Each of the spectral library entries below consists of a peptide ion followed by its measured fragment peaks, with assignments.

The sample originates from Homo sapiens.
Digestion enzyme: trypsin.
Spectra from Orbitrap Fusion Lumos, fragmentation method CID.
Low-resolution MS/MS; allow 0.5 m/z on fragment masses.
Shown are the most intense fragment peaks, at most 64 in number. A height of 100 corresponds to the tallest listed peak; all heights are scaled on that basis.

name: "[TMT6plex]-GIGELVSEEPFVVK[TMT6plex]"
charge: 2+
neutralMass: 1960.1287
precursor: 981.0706
peak_list:
- mz: 372.32
  intensity: 5
  label: "a(2)"
- mz: 376.29
  intensity: 29
  label: "y(1)"
- mz: 400.33
  intensity: 8
  label: "b(2)"
- mz: 457.25
  intensity: 5
- mz: 475.34
  intensity: 24
  label: "y(2)"
- mz: 558.31
  intensity: 6
  label: "a(4)"
- mz: 574.42
  intensity: 11
  label: "y(3)"
- mz: 586.37
  intensity: 36
  label: "b(4)"
- mz: 671.47
  intensity: 8
  label: "a(5)"
- mz: 699.44
  intensity: 41
  label: "b(5)"
- mz: 721.47
  intensity: 4
  label: "y(4)"
- mz: 770.60
  intensity: 9
  label: "a(6)"
- mz: 797.52
  intensity: 4
- mz: 798.53
  intensity: 53
  label: "b(6)"
- mz: 799.60
  intensity: 6
  label: "b(6) M+1"
- mz: 818.57
  intensity: 100
  label: "y(5)"
- mz: 819.60
  intensity: 11
  label: "y(5) M+1"
- mz: 820.47
  intensity: 4
- mz: 867.39
  intensity: 7
  label: "b(7)-H2O"
- mz: 885.55
  intensity: 19
  label: "b(7)"
- mz: 902.99
  intensity: 8
- mz: 904.08
  intensity: 5
- mz: 916.23
  intensity: 4
- mz: 917.61
  intensity: 4
- mz: 924.57
  intensity: 4
- mz: 927.65
  intensity: 7
- mz: 929.49
  intensity: 10
  label: "y(6)-H2O"
- mz: 945.16
  intensity: 5
- mz: 947.66
  intensity: 33
  label: "y(6)"
- mz: 949.09
  intensity: 6
- mz: 954.31
  intensity: 4
- mz: 960.10
  intensity: 4
- mz: 961.08
  intensity: 5
- mz: 963.10
  intensity: 10
- mz: 964.57
  intensity: 9
- mz: 972.17
  intensity: 15
  label: "precursor-H2O²⁺"
- mz: 996.53
  intensity: 9
  label: "b(8)-H2O"
- mz: 1014.51
  intensity: 36
  label: "b(8)"
- mz: 1070.61
  intensity: 4
- mz: 1076.68
  intensity: 13
  label: "y(7)"
- mz: 1115.56
  intensity: 10
- mz: 1116.95
  intensity: 4
- mz: 1142.52
  intensity: 5
- mz: 1143.61
  intensity: 91
  label: "b(9)"
- mz: 1144.59
  intensity: 8
  label: "b(9) M+1"
- mz: 1145.65
  intensity: 4
- mz: 1163.66
  intensity: 71
  label: "y(8)"
- mz: 1164.75
  intensity: 7
  label: "y(8) M+1"
- mz: 1240.63
  intensity: 4
  label: "b(10)"
- mz: 1262.71
  intensity: 24
  label: "y(9)"
- mz: 1263.78
  intensity: 6
  label: "y(9) M+1"
- mz: 1282.95
  intensity: 7
- mz: 1283.75
  intensity: 4
- mz: 1375.81
  intensity: 21
  label: "y(10)"
- mz: 1387.70
  intensity: 13
  label: "b(11)"
- mz: 1486.78
  intensity: 24
  label: "b(12)"
- mz: 1504.82
  intensity: 4
  label: "y(11)"
- mz: 1561.83
  intensity: 15
  label: "y(12)"
- mz: 1585.84
  intensity: 25
  label: "b(13)"
- mz: 1731.90
  intensity: 9
- mz: 1803.01
  intensity: 8
- mz: 1803.97
  intensity: 9
- mz: 1804.92
  intensity: 11
- mz: 1806.95
  intensity: 15
Posterior probability: 0.99